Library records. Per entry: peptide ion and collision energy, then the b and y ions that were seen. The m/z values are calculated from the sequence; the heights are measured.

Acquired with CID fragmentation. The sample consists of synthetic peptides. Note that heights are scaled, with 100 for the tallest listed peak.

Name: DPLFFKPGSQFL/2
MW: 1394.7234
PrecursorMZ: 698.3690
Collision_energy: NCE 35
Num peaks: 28
213.09 1 b2
279.17 6 y2
326.17 27 b3
407.23 1 y3
423.23 1 b7^2
451.74 1 b8^2
462.25 1 y8^2
473.24 43 b4
494.26 1 y4
495.26 1 b9^2
535.79 3 y9^2
551.28 3 y5
559.29 8 b10^2
592.33 14 y10^2
620.31 56 b5
632.82 33 b11^2
640.86 7 y11^2
648.34 41 y6
748.40 17 b6
776.43 40 y7
845.46 1 b7
902.48 3 b8
923.50 100 y8
989.51 6 b9
1070.57 40 y9
1117.57 20 b10
1183.65 4 y10
1264.64 1 b11

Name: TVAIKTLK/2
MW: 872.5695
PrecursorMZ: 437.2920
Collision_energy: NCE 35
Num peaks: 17
147.11 1 y1
201.12 21 b2
245.17 1 y4^2
260.20 1 y2
272.16 5 b3
337.23 21 y6^2
361.24 4 y3
364.24 1 b7^2
385.24 2 b4
386.77 4 y7^2
489.34 6 y4
513.34 1 b5
602.42 11 y5
614.39 1 b6
673.46 100 y6
727.47 3 b7
772.53 1 y7

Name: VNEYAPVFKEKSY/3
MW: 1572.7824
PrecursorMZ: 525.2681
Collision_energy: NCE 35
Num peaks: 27
182.08 1 y1
199.11 1 y3^2
214.12 15 b2
269.11 2 y2
343.16 9 b3
397.21 1 y3
401.21 1 y6^2
450.74 1 y7^2
499.27 15 y8^2
506.22 2 b4
526.25 1 y4
534.79 46 y9^2
577.26 1 b5
616.32 49 y10^2
653.35 1 b11^2
654.35 1 y5
674.31 1 b6
680.84 100 y11^2
696.86 1 b12^2
737.86 52 y12^2
773.38 1 b7
801.41 3 y6
900.48 1 y7
920.45 1 b8
997.54 2 y8
1068.57 1 y9
1231.64 1 y10

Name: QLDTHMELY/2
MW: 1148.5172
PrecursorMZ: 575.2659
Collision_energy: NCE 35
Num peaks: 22
182.08 41 y1
242.15 5 b2
295.17 46 y2
298.15 1 b5^2
357.18 2 b3
363.67 1 b6^2
397.18 1 y6^2
424.21 3 y3
428.19 16 b7^2
454.69 1 y7^2
458.22 1 b4
484.73 100 b8^2
511.24 2 y8^2
555.25 6 y4
595.28 3 b5
692.31 3 y5
726.32 5 b6
793.35 5 y6
855.37 39 b7
908.38 19 y7
968.45 40 b8
1021.47 2 y8

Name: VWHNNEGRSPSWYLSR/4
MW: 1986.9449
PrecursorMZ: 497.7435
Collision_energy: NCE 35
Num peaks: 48
175.12 4 y1
188.12 4 y3^2
212.11 1 b3^2
262.15 30 y2
269.65 18 y4^2
286.15 2 b2
326.15 2 b5^2
331.83 1 b8^3
360.84 1 b9^3
362.69 14 y5^2
375.24 96 y3
390.67 13 b6^2
393.19 1 b10^3
406.21 1 y6^2
422.20 13 b11^3
423.21 4 b3
446.56 3 y11^3
454.73 2 y7^2
484.23 51 b12^3
484.57 51 y12^3
522.59 3 y13^3
537.26 1 b4
538.30 67 y4
538.58 67 b13^3
576.27 8 b14^3
576.30 8 y9^2
589.28 2 b10^2
604.81 37 y10^2
605.29 37 b15^3
630.30 54 y15^3
632.79 45 b11^2
651.30 3 b5
669.33 10 y11^2
724.38 7 y5
725.83 100 b12^2
726.35 100 y12^2
780.34 1 b6
783.38 2 y13^2
807.37 37 b13^2
811.41 1 y6
837.36 1 b7
851.91 1 y14^2
907.42 1 b15^2
908.46 1 y7
993.46 1 b8
995.49 1 y8
1080.50 1 b9
1264.58 1 b11

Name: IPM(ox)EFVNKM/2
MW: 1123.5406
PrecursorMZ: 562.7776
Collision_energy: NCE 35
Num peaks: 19
211.14 1 b2
246.14 1 y4^2
278.15 3 y2
319.67 1 y5^2
358.18 1 b3
392.20 6 y3
457.71 6 y7^2
487.22 3 b4
488.25 5 b8^2
491.26 3 y4
506.24 100 y8^2
634.29 5 b5
638.33 3 y5
733.36 10 b6
767.38 4 y6
847.40 8 b7
914.41 6 y7
975.50 5 b8
1011.46 4 y8

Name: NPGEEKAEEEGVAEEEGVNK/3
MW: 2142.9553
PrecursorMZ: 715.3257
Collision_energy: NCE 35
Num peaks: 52
209.13 1 y4^2
212.10 1 b2
261.16 10 y2
269.12 1 b3
328.16 1 b6^2
338.17 1 y6^2
360.22 3 y3
363.67 1 b7^2
398.17 3 b4
402.69 1 y7^2
417.25 18 y4
428.20 2 b8^2
438.21 6 y8^2
487.74 2 y9^2
492.72 4 b9^2
516.25 5 y10^2
527.21 4 b5
546.29 17 y5
557.24 10 b10^2
580.78 3 y11^2
585.75 28 b11^2
635.28 80 b12^2
645.30 2 y12^2
655.30 2 b6
670.80 45 b13^2
675.33 29 y6
726.34 6 b7
735.32 21 b14^2
745.34 1 y14^2
799.84 18 b15^2
804.37 55 y7
809.38 2 y15^2
855.38 9 b8
864.37 26 b16^2
873.91 7 y16^2
875.41 100 y8
892.88 14 b17^2
938.43 8 y17^2
942.41 52 b18^2
966.94 22 y18^2
974.48 6 y9
984.43 6 b9
1015.46 1 y19^2
1031.50 12 y10
1113.47 7 b10
1160.54 2 y11
1170.49 10 b11
1269.56 8 b12
1340.60 2 b13
1418.63 1 y13
1469.64 1 b14
1489.67 1 y14

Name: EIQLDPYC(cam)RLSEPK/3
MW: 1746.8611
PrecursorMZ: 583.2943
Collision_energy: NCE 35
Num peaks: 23
243.13 2 b2
244.17 2 y2
365.22 1 y6^2
371.19 2 b3
373.21 1 y3
445.23 1 y7^2
460.24 1 y4
484.28 1 b4
526.76 2 y8^2
573.32 1 y5
575.29 53 y9^2
599.30 1 b5
632.80 100 y10^2
644.82 1 b10^2
688.34 1 b11^2
689.35 55 y11^2
696.36 1 b6
729.43 1 y6
753.37 27 y12^2
801.39 1 b13^2
809.92 1 y13^2
889.46 1 y7
1019.45 1 b8

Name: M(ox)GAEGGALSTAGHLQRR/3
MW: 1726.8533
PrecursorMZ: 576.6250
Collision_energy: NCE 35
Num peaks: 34
166.11 1 y2^2
175.12 1 y1
205.06 12 b2
230.14 1 y3^2
276.10 10 b3
331.22 1 y2
355.21 1 y5^2
383.73 1 y6^2
405.14 8 b4
419.24 1 y7^2
459.28 2 y3
462.17 1 b5
469.77 3 y8^2
513.28 9 y9^2
519.19 3 b6
569.83 15 y10^2
590.22 1 b7
605.34 5 y11^2
633.85 19 y12^2
635.30 1 b14^2
662.37 78 y13^2
699.33 1 b15^2
703.31 1 b8
709.42 1 y5
726.89 100 y14^2
762.41 32 y15^2
766.44 1 y6
777.38 1 b16^2
790.92 19 y16^2
837.48 1 y7
891.39 1 b10
962.42 1 b11
1025.56 1 y9
1397.65 1 b15